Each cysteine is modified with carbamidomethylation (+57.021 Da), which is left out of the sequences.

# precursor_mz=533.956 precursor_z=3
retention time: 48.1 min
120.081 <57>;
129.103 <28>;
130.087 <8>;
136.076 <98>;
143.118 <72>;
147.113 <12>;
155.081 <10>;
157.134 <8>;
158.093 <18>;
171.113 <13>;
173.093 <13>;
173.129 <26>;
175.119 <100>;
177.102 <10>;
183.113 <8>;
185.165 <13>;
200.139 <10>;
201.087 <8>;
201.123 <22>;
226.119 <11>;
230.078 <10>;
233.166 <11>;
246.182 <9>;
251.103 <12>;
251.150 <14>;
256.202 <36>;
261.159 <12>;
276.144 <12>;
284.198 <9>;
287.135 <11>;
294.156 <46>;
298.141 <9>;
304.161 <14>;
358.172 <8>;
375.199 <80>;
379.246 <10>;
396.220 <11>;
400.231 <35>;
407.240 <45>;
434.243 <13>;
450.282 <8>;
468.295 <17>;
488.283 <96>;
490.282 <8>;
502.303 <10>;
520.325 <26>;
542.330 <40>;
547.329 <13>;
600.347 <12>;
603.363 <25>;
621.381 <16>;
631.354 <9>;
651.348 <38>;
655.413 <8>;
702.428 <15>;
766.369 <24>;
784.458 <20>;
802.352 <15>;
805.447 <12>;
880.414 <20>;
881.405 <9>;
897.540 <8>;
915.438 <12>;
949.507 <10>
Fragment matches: 175.119 y1 | 304.161 y2 | 375.199 y3 | 488.283 y4 | 651.348 y5 | 766.369 y6 | 880.414 y7 | 294.156 b3 | 407.240 b4 | 520.325 b5 | 621.381 b6 | 949.507 b9 | 158.093 y1-NH3 | 287.135 y2-NH3 | 358.172 y3-NH3 | 276.144 b3-H2O | 603.363 b6-H2O | 702.428 b7-H2O | 129.103 a2 | 379.246 a4 | 173.093 internal AE-CO | 173.129 internal TV-CO | 183.113 internal TV-H2O | 201.087 internal AE | 201.123 internal TV | 230.078 internal ND | 251.150 internal HI | 136.076 imm Y
Sequence: GVHIITVNDYLAER - tentative, 50%; GVHLITVNDYLAER - tentative, 50%
Precursor neutral mass: 1598.846 Da

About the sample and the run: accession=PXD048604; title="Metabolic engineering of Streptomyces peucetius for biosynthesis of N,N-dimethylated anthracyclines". Sample source (organism): Streptomyces peucetius subsp. caesius. Cleavage enzyme: trypsin. Instrument: Q Exactive HF; fragmentation: HCD.